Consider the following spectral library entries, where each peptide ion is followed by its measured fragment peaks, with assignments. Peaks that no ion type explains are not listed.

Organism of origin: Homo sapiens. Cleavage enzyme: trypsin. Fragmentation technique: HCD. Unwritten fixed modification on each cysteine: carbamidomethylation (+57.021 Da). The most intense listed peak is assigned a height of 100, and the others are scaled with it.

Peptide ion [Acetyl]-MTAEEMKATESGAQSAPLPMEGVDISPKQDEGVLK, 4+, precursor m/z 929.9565
```
    101.072|9 (imm(Q))
    129.103|4 (y1-H2O)
    183.150|10 (int(PL-CO))
    198.088|9 (int(QS-H2O))
    211.145|8 (int(PL))
    216.099|5 (int(QS))
    257.097|7 (b2-H2O)
    260.199|4 (y2)
    275.107|10 (b2)
    302.136|4 (int(TAE))
    313.190|4 (int(SPK))
    328.134|10 (b3-H2O)
    346.145|11 (b3)
    358.144|6 (int(PME))
    431.183|3 (int(TAEE))
    475.188|9 (b4)
    514.237|4 (int(PMEGV))
    545.335|7 (y5)
    573.749|4 (b10-H2O^2)
    604.229|15 (b5)
    614.651|7 (y17^3)
    629.264|6 (int(PMEGVD))
    645.773|11 (b12-H2O^2)
    690.301|5 (b13^2)
    735.269|5 (b6)
    788.840|10 (b15-H2O^2)
    797.848|5 (b15^2)
    807.438|4 (y15^2)
    921.475|61 (y17^2)
    934.400|6 (b8)
    978.018|5 (y18^2)
    1013.567|10 (y9)
    1018.041|4 (y19-NH3^2)
    1026.546|73 (y19^2)
    1027.045|100 (y19^2 isotope)
    1035.447|9 (b9)
    1062.063|12 (y20^2)
    1100.604|12 (y10)
    1105.584|11 (y21^2)
    1161.099|4 (y22-NH3^2)
    1164.491|7 (b10)
    1213.690|7 (y11)
    1328.714|7 (y12)
    1379.595|6 (b13)
    1484.811|5 (y14)
    1841.934|4 (y17)
```
Confidence in the match: 99%

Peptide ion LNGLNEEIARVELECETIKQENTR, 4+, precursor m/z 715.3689
```
    102.056|7 (imm(E))
    172.073|9 (int(NG))
    200.141|12 (a2)
    211.109|22 (b2-NH3)
    228.135|41 (b2)
    244.094|7 (int(NE))
    285.158|41 (b3)
    388.209|12 (y6^2)
    390.212|7 (y3)
    495.271|10 (y8^2)
    519.259|12 (y4)
    639.812|15 (y10^2)
    647.313|33 (y5)
    659.336|13 (y16^3)
    697.031|13 (y17^3)
    697.368|19 (y17^3 isotope)
    704.337|7 (y11^2)
    711.113|13 (prec-NH3^4)
    711.363|16 (prec-NH3^4 isotope)
    740.046|25 (y18^3)
    760.875|6 (y12^2)
    761.381|9 (y12^2 isotope)
    775.411|37 (y6)
    783.063|22 (y19^3)
    821.077|100 (y20^3)
    858.770|13 (y21^3)
    859.103|31 (y21^3 isotope)
    877.779|89 (y22^3)
    888.498|12 (y7)
    915.796|42 (y23^3)
    988.494|7 (y16^2)
    989.529|14 (y8)
    1109.566|8 (y18^2)
    1231.124|8 (y20^2)
```
Confidence in the match: 99%

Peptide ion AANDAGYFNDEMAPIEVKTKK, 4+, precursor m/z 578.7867
```
    102.055|19 (imm(E))
    104.053|11 (imm(M))
    115.087|15 (a2)
    120.081|100 (imm(F))
    129.102|78 (y1-H2O)
    130.086|8 (y1-NH3)
    136.075|53 (imm(Y))
    143.081|12 (b2)
    147.113|15 (y1)
    244.093|7 (int(DAG))
    359.119|10 (int(NDE))
    471.802|48 (y8^2)
    500.209|6 (b6)
    507.323|24 (y9^2)
    572.841|17 (y10^2)
    637.357|7 (y11^2)
    694.879|10 (y12^2)
    732.467|10 (y6)
    751.899|8 (y13^2)
    845.537|6 (y7)
    942.600|28 (y8)
    1013.641|8 (y9)
```
Confidence in the match: 99%